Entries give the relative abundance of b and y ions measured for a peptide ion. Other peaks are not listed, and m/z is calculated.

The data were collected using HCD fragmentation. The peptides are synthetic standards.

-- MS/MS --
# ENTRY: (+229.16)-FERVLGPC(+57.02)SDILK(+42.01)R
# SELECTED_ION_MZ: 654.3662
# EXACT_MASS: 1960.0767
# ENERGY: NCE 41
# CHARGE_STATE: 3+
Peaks
175.119 Th / 470 "y1"
331.695 Th / 190 "b3++"
345.224 Th / 70 "y2"
377.239 Th / 90 "b1"
381.229 Th / 30 "b4++"
458.309 Th / 110 "y3"
466.282 Th / 80 "b6++"
506.281 Th / 120 "b2"
515.771 Th / 30 "y8++"
571.393 Th / 360 "y4"
638.339 Th / 20 "b9++"
686.420 Th / 90 "y5"
695.853 Th / 999 "b10++"
728.409 Th / 60 "y12++"
752.395 Th / 140 "b11++"
773.452 Th / 210 "y6"
792.930 Th / 30 "y13++"
808.937 Th / 40 "b12++"
893.990 Th / 40 "b13++"
933.482 Th / 110 "y7"
1030.535 Th / 100 "y8"
1087.556 Th / 180 "y9"
1200.641 Th / 70 "y10"
1299.709 Th / 30 "y11"

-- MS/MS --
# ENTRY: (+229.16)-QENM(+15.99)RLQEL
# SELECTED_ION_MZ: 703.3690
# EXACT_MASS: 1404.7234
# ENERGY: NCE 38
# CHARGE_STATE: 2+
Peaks
358.229 Th / 999 "b1"
487.271 Th / 999 "b2"
601.314 Th / 999 "b3"
658.388 Th / 333 "y5"

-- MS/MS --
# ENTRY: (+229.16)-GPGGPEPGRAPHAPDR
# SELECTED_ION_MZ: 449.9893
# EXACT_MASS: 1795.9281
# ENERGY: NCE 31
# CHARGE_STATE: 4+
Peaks
175.119 Th / 130 "y1"
194.103 Th / 20 "y3++"
229.622 Th / 10 "y4++"
287.192 Th / 60 "b1"
358.525 Th / 120 "y10+++"
387.199 Th / 170 "y3"
433.890 Th / 30 "y12+++"
441.266 Th / 130 "b3"
447.240 Th / 50 "b12+++"
452.897 Th / 10 "y13+++"
458.236 Th / 100 "y4"
488.757 Th / 50 "y9++"
498.287 Th / 839 "b4"
517.783 Th / 20 "b9++"
537.284 Th / 999 "y10++"
553.301 Th / 100 "b10++"
595.295 Th / 20 "y5"
601.805 Th / 120 "y11++"
650.331 Th / 30 "y12++"
670.357 Th / 40 "b12++"
692.347 Th / 20 "y6"
707.353 Th / 20 "y14++"
724.383 Th / 80 "b6"
763.385 Th / 20 "y7"

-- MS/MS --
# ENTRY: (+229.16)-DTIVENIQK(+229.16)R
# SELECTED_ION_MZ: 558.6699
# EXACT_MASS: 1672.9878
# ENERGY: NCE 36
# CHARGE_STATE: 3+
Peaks
175.119 Th / 210 "y1"
266.692 Th / 20 "y2++"
330.721 Th / 20 "y3++"
345.197 Th / 150 "b1"
387.263 Th / 40 "y4++"
444.285 Th / 280 "y5++"
446.245 Th / 180 "b2"
508.806 Th / 40 "y6++"
532.377 Th / 10 "y2"
558.340 Th / 699 "y7++"
559.329 Th / 999 "b3"
614.882 Th / 90 "y8++"
658.397 Th / 350 "b4"
660.435 Th / 50 "y3"
665.406 Th / 370 "y9++"
750.445 Th / 230 "b9++"
773.519 Th / 20 "y4"
787.440 Th / 330 "b5"
887.562 Th / 60 "y5"
901.483 Th / 230 "b6"
1014.567 Th / 50 "b7"
1016.605 Th / 100 "y6"
1115.673 Th / 90 "y7"
1142.625 Th / 30 "b8"
1228.757 Th / 10 "y8"

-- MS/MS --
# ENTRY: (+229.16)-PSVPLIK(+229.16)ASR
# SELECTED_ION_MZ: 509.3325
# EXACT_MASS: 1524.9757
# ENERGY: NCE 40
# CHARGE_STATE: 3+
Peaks
175.119 Th / 999 "y1"
262.151 Th / 20 "y2"
333.188 Th / 70 "y3"
345.727 Th / 20 "y4++"
414.255 Th / 170 "b2"
507.337 Th / 180 "y7++"
513.323 Th / 290 "b3"
556.871 Th / 20 "y8++"
597.405 Th / 90 "b7++"
600.387 Th / 20 "y9++"
632.923 Th / 40 "b8++"
690.446 Th / 200 "y4"
723.460 Th / 110 "b5"
803.530 Th / 40 "y5"
836.544 Th / 20 "b6"
916.614 Th / 30 "y6"
1013.667 Th / 380 "y7"
1199.767 Th / 50 "y9"

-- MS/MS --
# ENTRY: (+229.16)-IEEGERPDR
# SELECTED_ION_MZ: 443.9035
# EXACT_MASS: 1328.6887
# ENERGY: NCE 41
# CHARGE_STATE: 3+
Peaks
175.119 Th / 999 "y1"
194.103 Th / 120 "y3++"
272.154 Th / 130 "y4++"
290.146 Th / 50 "y2"
343.254 Th / 360 "b1"
365.186 Th / 280 "y6++"
387.199 Th / 589 "y3"
429.707 Th / 130 "y7++"
472.297 Th / 470 "b2"
601.339 Th / 190 "b3"
658.361 Th / 150 "b4"
787.404 Th / 30 "b5"